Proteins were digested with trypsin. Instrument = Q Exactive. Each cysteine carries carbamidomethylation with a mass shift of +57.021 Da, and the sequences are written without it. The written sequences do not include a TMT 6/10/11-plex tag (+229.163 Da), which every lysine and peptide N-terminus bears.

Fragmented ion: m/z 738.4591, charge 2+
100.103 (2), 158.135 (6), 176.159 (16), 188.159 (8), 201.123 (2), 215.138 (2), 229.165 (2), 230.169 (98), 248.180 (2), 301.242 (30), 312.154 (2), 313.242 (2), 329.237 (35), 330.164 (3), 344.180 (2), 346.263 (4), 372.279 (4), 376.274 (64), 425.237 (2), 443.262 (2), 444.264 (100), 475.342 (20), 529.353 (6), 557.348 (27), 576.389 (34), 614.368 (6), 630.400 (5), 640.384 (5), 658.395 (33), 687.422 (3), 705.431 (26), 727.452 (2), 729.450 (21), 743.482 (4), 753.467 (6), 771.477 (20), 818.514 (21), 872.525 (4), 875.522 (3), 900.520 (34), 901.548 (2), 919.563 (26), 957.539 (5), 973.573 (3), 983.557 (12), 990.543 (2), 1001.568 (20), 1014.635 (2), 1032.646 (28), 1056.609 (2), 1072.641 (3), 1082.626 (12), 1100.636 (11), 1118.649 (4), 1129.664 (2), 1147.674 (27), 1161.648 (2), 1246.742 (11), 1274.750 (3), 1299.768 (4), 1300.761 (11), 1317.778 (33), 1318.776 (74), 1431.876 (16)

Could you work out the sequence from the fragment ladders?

Precursor: m/z 738.4591; charge: 2+; neutral mass: 1474.904 Da.

y ions read from the C-terminal end; the starting point is water plus a proton (19.018):
y1 376.274: +357.256 = K(+229.16)
y2 475.342: +99.068 = V
y3 576.389: +101.047 = T
y4 705.431: +129.042 = E
y5 818.514: +113.083 = L/I
y6 919.563: +101.049 = T
y7 1032.646: +113.083 = L/I
y8 1147.674: +115.028 = D
The gap from the last y ion to the whole peptide (MH+) is 328.24, which corresponds to V with the terminal +229.16

We read the b series from the N-terminus, starting from a proton (1.007):
b1 329.237: +328.230 = V with the terminal +229.16
b2 444.264: +115.027 = D
b3 557.348: +113.084 = L/I
b4 658.395: +101.047 = T
b5 771.477: +113.082 = L/I
b6 900.520: +129.043 = E
b7 1001.568: +101.048 = T
b8 1100.636: +99.068 = V
MH+ less water exceeds the last b ion by 357.26, corresponding to K(+229.16)

Matched to VDLTLETVK, 1474.901 Da calc. The masses do not tell L from I, so that choice is not read from the ladders.

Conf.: 99%
What each peak is:
mz,ion
444.264,b2
230.169,intact tag
376.274,y1
329.237,b1
900.520,b6
576.389,y3
658.395,b4
301.242,a1
1032.646,y7
557.348,b3
1147.674,y8
919.563,y6
705.431,y4
818.514,y5
729.450,p-H2O++
771.477,b5
1001.568,b7
475.342,y2
1082.626,b8-H2O
983.557,b7-H2O
1100.636,b8
529.353,a3
753.467,b5-H2O
640.384,b4-H2O
630.400,a4
743.482,a5
872.525,a6
687.422,y4-H2O
973.573,a7
330.164,int. DLT
1072.641,a8
901.548,y6-H2O
1129.664,y8-H2O
1014.635,y7-H2O
312.154,int. DLT-H2O
215.138,int. LT
344.180,int. TLE
201.123,int. TV